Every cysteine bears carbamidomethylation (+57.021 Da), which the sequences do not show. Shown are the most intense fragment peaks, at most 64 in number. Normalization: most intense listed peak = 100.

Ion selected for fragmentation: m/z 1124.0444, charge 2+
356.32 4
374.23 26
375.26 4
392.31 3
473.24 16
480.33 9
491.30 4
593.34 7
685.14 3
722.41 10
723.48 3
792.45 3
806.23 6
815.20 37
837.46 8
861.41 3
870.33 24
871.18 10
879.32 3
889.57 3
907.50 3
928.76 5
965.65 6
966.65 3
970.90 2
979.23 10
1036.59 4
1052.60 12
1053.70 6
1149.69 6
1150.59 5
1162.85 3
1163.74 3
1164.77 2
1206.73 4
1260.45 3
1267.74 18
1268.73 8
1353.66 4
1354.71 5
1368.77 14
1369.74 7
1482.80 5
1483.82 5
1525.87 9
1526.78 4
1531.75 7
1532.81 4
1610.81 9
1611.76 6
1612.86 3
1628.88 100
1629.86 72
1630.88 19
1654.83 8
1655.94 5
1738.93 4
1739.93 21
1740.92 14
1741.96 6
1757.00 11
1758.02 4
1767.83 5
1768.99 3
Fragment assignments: 374.23 = b3-18, 392.31 = b3, 473.24 = b4-18, 480.33 = y4, 491.30 = b4, 593.34 = y5, 685.14 = y12^2+, 722.41 = y6, 723.48 = y6 isotope, 815.20 = y14^2+, 837.46 = y7, 861.41 = b7-18, 928.76 = y16^2+, 965.65 = y8, 966.65 = y8 isotope, 979.23 = y17^2+, 1052.60 = y9, 1053.70 = y9 isotope, 1267.74 = y11, 1268.73 = y11 isotope, 1368.77 = y12, 1369.74 = y12 isotope, 1525.87 = b13, 1526.78 = b13 isotope, 1531.75 = y13, 1532.81 = y13 isotope, 1610.81 = y14-18, 1628.88 = y14, 1629.86 = y14 isotope, 1654.83 = b14, 1655.94 = b14 isotope, 1738.93 = y15-18, 1739.93 = y15-17 or a15, 1757.00 = y15, 1758.02 = y15 isotope, 1767.83 = b15, 1768.99 = b15 isotope
Likeliest peptide: [Formyl]-YVTVQPYTSQSKDEIGFEK
Confidence: 85%
Runners-up: -
Molecular formula: C101H151N23O35 | Calculated monoisotopic mass: 2246.0743 Da | Intensity explained: 75% | Bonds covered: 13 of 18 | Taxon: Homo sapiens | Measured neutral mass: 2246.074 Da

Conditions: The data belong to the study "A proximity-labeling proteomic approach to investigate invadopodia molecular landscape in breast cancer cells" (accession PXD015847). Source organism: Homo sapiens. Protein digestion was performed with trypsin. Acquired on LTQ Orbitrap Velos. The fragment scans are low resolution (about ±0.5 m/z).